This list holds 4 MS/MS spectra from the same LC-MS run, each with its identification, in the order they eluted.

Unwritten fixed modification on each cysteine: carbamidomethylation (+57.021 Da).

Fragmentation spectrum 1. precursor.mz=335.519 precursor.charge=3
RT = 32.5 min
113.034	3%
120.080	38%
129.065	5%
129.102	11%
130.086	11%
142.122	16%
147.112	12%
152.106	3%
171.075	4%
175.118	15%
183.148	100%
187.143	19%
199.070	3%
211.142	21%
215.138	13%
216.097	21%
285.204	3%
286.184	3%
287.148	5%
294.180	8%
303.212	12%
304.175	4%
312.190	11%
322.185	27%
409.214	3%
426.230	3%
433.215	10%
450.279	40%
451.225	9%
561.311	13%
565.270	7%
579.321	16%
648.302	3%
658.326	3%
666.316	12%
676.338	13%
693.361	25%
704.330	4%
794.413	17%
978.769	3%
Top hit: PITNEFRK (almost certain, 99%)
Source protein: Nuclear protein AMMECR1 (AMMECR1, Q9Y4X0); Species: Homo sapiens; Precursor neutral mass: 1003.535 Da; Residues whose order the peaks leave open: P1-I2
What each peak is: 147.11: y1+, 303.21: y2+, 450.28: y3+, 579.32: y4+, 693.36: y5+, 794.41: y6+, 211.14: b2+, 312.19: b3+, 426.23: b4+, 129.10: y1-H2O+, 130.09: y1-NH3+, 285.20: y2-H2O+, 286.18: y2-NH3+, 561.31: y4-H2O+, 676.34: y5-NH3+, 294.18: b3-H2O+, 183.15: a2+, 187.14: internal-IT-CO, 215.14: internal-IT, 216.10: internal-TN, 304.18: internal-FR, 433.22: internal-EFR, 120.08: imm F

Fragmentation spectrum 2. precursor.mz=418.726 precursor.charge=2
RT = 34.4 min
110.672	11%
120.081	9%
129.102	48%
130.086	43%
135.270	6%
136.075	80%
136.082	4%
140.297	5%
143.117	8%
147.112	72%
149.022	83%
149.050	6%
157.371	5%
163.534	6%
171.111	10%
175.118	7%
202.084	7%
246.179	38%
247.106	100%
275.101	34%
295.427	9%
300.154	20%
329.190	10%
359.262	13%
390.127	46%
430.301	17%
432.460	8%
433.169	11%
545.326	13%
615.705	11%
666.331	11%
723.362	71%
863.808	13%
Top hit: YQN[Deamidated]ALVK (almost certain, 99%)
Precursor neutral mass: 835.437 Da; Residues whose order the peaks leave open: Y1-Q2
What each peak is: 147.11: y1+, 246.18: y2+, 359.26: y3+, 430.30: y4+, 545.33: y5+, 129.10: y1-H2O+, 130.09: y1-NH3+, 275.10: b2-NH3+, 390.13: b3-NH3+, 300.15: internal-N[Deamidated]AL, 136.08: imm Y

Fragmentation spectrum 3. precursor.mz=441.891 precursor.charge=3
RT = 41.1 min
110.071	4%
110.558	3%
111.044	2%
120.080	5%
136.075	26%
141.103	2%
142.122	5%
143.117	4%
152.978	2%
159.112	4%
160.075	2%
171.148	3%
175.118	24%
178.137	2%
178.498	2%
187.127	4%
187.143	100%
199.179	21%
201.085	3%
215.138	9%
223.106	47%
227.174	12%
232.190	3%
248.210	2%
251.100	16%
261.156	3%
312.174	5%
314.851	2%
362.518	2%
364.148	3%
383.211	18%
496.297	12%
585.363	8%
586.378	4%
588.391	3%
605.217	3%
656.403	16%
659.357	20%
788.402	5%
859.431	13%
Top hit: TLSYAEYLAHR (almost certain, 99%)
Source protein: Nuclear protein AMMECR1 (AMMECR1, Q9Y4X0); Species: Homo sapiens; Precursor neutral mass: 1322.651 Da; Residues whose order the peaks leave open: T1-L2, S3-Y4
What each peak is: 175.12: y1+, 312.17: y2+, 383.21: y3+, 496.30: y4+, 659.36: y5+, 788.40: y6+, 859.43: y7+, 215.14: b2+, 187.14: a2+, 201.09: internal-AE, 223.11: internal-SY-CO, 251.10: internal-SY, 364.15: internal-YAE, 110.07: imm H, 136.08: imm Y

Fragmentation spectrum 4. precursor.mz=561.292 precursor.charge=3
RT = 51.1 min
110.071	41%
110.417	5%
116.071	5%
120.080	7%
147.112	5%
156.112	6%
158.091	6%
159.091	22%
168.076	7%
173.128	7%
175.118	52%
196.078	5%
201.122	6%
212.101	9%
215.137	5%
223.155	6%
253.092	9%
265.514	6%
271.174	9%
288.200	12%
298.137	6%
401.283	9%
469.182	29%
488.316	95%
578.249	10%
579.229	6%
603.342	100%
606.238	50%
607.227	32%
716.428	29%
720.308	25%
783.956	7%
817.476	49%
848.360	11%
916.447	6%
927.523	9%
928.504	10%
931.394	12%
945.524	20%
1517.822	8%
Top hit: QGWDHIQTIDSLLR (almost certain, 99%)
Source protein: Nuclear protein AMMECR1 (AMMECR1, Q9Y4X0); Species: Homo sapiens; Precursor neutral mass: 1680.854 Da; Residues whose order the peaks leave open: Q1-I6
What each peak is: 175.12: y1+, 288.20: y2+, 401.28: y3+, 488.32: y4+, 603.34: y5+, 716.43: y6+, 817.48: y7+, 945.52: y8+, 271.17: y2-NH3+, 927.52: y8-H2O+, 928.50: y8-NH3+, 168.08: b2-H2O+, 469.18: b4-H2O+, 606.24: b5-H2O+, 607.23: b5-NH3+, 720.31: b6-NH3+, 848.36: b7-NH3+, 158.09: a2+, 173.13: internal-SL-CO, 201.12: internal-SL, 215.14: internal-TI, 253.09: internal-DH, 110.07: imm H, 159.09: imm W

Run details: The sample was sourced from Homo sapiens. Precursor fragmentation: HCD.